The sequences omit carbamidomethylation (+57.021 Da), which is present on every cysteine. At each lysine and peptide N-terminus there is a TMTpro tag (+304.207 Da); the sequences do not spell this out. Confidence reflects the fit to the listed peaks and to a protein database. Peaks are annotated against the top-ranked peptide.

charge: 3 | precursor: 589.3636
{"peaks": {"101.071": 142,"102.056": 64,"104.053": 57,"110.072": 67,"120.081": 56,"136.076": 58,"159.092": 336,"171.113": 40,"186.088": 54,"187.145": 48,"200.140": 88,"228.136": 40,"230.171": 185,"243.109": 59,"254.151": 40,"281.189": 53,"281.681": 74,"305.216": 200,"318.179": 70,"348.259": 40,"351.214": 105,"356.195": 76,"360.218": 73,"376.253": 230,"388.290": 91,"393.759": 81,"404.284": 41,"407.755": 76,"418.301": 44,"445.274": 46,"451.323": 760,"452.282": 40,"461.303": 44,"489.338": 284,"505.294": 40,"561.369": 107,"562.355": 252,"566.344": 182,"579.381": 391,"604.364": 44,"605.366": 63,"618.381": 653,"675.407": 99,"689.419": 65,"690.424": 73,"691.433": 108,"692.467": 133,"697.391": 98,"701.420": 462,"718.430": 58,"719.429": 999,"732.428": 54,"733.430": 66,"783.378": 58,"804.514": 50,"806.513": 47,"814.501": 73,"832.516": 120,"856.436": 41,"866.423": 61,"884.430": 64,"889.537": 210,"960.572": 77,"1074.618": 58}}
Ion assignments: {"y1 +K": 451.323, "y2 +Q": 579.381, "y3 +L": 692.467, "y4 +N": 806.513, "b1 +A": 376.253, "b2 +L": 489.338, "b3 +E": 618.381, "b4 +T": 719.429, "b5 +I": 832.516, "b6 +G": 889.537, "b7 +A": 960.572, "b8 +N": 1074.618, "y2-H2O": 561.369, "y2-NH3": 562.355, "y2-NH3++": 281.681, "y8-NH3++": 566.344, "b4-H2O": 701.420, "b5-H2O": 814.501, "a1": 348.259, "a4": 691.433, "int. IG": 171.113, "int. AN": 186.088, "int. NL-CO": 200.140, "int. NL": 228.136, "int. GAN": 243.109, "int. NLQ": 356.195, "imm Q": 101.071, "imm E": 102.056, "intact tag": 305.216}
Candidate: ALETIGANLQK (0.99)
Formula: C66[13C]14H138N16[15N]4O23 | Calculated mass: 1765.0595 Da | Intensity explained: 70% | Backbone bonds with an ion: 10 of 10 | Protein: Regulatory-associated protein of mTOR (Rptor, Q8K4Q0) | Position in protein: 98-108 | Species: Mus musculus | Precursor neutral mass: 1765.069 Da | Order taken from the database: none

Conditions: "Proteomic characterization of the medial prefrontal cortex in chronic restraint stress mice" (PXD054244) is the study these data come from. The sample was sourced from Mus musculus. The sample: material: medial prefrontal cortex. Protein digestion was performed with trypsin. Data acquired on Orbitrap Fusion Lumos.